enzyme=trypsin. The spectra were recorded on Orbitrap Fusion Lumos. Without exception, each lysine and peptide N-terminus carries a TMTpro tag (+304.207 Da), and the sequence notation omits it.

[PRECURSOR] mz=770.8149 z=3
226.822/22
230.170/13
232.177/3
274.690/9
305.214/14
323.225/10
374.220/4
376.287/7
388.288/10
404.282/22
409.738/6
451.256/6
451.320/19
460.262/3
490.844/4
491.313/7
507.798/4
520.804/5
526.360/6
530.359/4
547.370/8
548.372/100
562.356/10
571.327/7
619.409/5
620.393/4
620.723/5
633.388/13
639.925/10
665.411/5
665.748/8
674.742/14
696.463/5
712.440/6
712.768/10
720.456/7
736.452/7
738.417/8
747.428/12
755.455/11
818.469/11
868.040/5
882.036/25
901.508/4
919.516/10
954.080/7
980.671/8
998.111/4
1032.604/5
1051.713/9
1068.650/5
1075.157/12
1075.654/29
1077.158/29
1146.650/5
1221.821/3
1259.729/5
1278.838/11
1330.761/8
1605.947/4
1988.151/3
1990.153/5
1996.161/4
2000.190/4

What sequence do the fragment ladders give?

The precursor sits at m/z 770.8149 with charge 3+, so the neutral mass is 2309.423 Da.

Reading from the C-terminal end, the y series starts at water plus a proton (19.018):
y1 451.320: +432.302 = K(+304.21)
y2 548.372: +97.052 = P
y3 980.671: +432.299 = K(+304.21)
y4 1051.713: +71.042 = A
y6 1221.821: +170.108 = a mass that would fit A + V, or G + L/I
y7 1278.838: +57.017 = G
From the last y ion to the whole peptide (MH+): 1031.59 = a stretch that the mass alone does not identify

b ions read from the N-terminal end; the starting point is a proton (1.007):
b1 404.282: +403.275 = V with the terminal +304.21
b2 491.313: +87.031 = S
b3 562.356: +71.043 = A
b4 633.388: +71.032 = A
b5 747.428: +114.040 = N
b6 818.469: +71.041 = A
b7 919.516: +101.047 = T
b8 1032.604: +113.088 = L/I
b? 1146.650: +114.046 = maybe N, or G + G
b? 1259.729: +113.079 = L/I
b? 1330.761: +71.032 = A
What remains between the final b ion and the whole peptide (MH+, less water)? 961.66 = a stretch that the mass alone does not identify

The complement of y 1221.821 lies 57.03 from b 1146.650: G

The match is the peptide VSAANATLGGLAKPK. Its calculated mass is 2309.425 Da. Telling L from I takes more than these masses.

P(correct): 99%
Fragment assignments:
274.690	y2^2
305.214	cleaved tag
376.287	a1
404.282	b1
451.320	y1
490.844	y3^2
491.313	b2
526.360	y4^2
530.359	y2-H2O
548.372	y2
562.356	b3
633.388	b4
639.925	y7^2
696.463	y8^2
747.428	b5
818.469	b6
882.036	b13^2
901.508	b7-H2O
919.516	b7
954.080	y14^2
980.671	y3
1032.604	b8
1051.713	y4
1146.650	b10
1221.821	y6
1259.729	b11
1278.838	y7
1330.761	b12